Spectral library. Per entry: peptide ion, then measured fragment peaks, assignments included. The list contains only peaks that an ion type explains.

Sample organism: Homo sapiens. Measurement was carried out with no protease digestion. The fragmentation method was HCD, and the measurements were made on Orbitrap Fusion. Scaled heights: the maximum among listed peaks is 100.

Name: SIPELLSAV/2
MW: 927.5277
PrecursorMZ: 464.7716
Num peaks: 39
84.044 1 immonium E-H2O
86.096 49 immonium L/I
102.055 2 immonium E
118.086 60 y1
131.081 8 SA-CO internal
159.076 16 SA internal
171.113 2 y2-H2O
173.128 100 a2
183.113 2 b2-H2O
189.123 17 y2
199.108 18 PE-CO internal
199.181 3 LL-CO internal
201.123 35 b2
215.139 3 EL-CO internal
225.124 1 EL-H2O internal
227.103 56 PE internal
227.176 2 LL internal
243.134 3 EL internal
276.155 14 y3
314.208 2 LLS internal
340.187 41 IPE internal
389.240 5 y4
409.209 7 b4-H2O
427.219 4 b4
453.271 14 IPEL internal
502.323 2 y5
512.308 2 a5
522.293 14 b5-H2O
540.303 12 b5
611.340 19 PELLSA internal
625.393 2 a6
635.375 11 b6-H2O
653.386 10 b6
710.407 5 y7-H2O
722.407 7 b7-H2O
728.418 46 y7
740.418 3 b7
793.444 9 b8-H2O
811.454 4 b8
Reliability: 99%

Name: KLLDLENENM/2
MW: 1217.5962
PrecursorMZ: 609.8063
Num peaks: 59
86.096 28 immonium L/I
87.055 23 immonium N
88.039 4 immonium D
102.055 32 immonium E
104.053 71 immonium M
150.058 63 y1
199.181 6 LL-CO internal
201.124 19 LD-CO internal
214.192 8 a2
215.139 5 LE-CO internal
216.098 5 EN-CO internal
224.176 8 b2-H2O
225.160 4 b2-NH3
226.083 22 EN-H2O internal
227.176 5 LL internal
229.118 17 LD internal
242.187 13 b2
243.134 8 LE internal
244.093 27 EN internal
247.075 22 y2-NH3
264.101 60 y2
327.276 9 a3
337.260 18 b3-H2O
338.244 6 b3-NH3
342.203 20 LLD internal
355.271 47 b3
358.136 7 NEN internal
358.161 8 DLE internal
452.287 11 b4-H2O
470.298 41 b4
471.245 7 LDLE internal
478.259 13 b8^2
490.159 8 y4-NH3
507.187 18 y4
526.768 13 b9-NH3^2
535.281 50 b9^2
555.387 11 a5
565.371 8 b5-H2O
583.382 53 b5
600.801 30 p-H2O^2
601.294 100 p-NH3^2
619.204 4 y5-NH3
636.230 19 y5
684.429 8 a6
694.415 9 b6-H2O
712.424 65 b6
749.314 8 y6
808.455 5 b7-H2O
809.441 13 b7-NH3
826.467 43 b7
847.317 4 y7-NH3
864.340 14 y7
927.515 7 a8
937.497 8 b8-H2O
938.487 8 b8-NH3
955.509 90 b8
977.424 6 y8
1052.526 16 b9-NH3
1069.551 73 b9
Reliability: 99%

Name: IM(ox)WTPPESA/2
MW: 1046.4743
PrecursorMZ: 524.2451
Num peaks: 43
84.044 7 immonium E-H2O
86.096 55 immonium L/I
90.055 12 y1
102.055 8 immonium E
159.076 10 y2-H2O
159.092 5 immonium W
171.113 3 TP-CO internal
177.087 100 y2
195.113 9 PP internal
197.129 5 b2-CH4SO
199.108 8 TP internal
227.103 20 PE internal
261.127 38 b2
288.119 4 y3-H2O
288.135 4 WT internal
296.124 3 PES-H2O internal
296.161 7 TPP internal
306.129 4 y3
314.135 5 PES internal
324.156 32 PPE internal
334.123 4 M(ox)W internal
383.209 2 b3-CH4SO
385.173 5 y4-H2O
403.183 11 y4
411.188 10 PPES internal
429.197 3 b3-H2O
435.169 4 M(ox)WT internal
447.206 13 b3
482.225 17 y5-H2O
484.255 4 b4-CH4SO
500.236 76 y5
515.240 36 p-H2O^2
530.243 11 b4-H2O
548.255 78 b4
601.285 7 y6
627.297 5 b5-H2O
645.307 15 b5
742.359 6 b6
769.353 2 y7-H2O
853.391 6 b7-H2O
871.401 60 b7
940.425 3 b8-H2O
958.435 5 b8
Reliability: 99%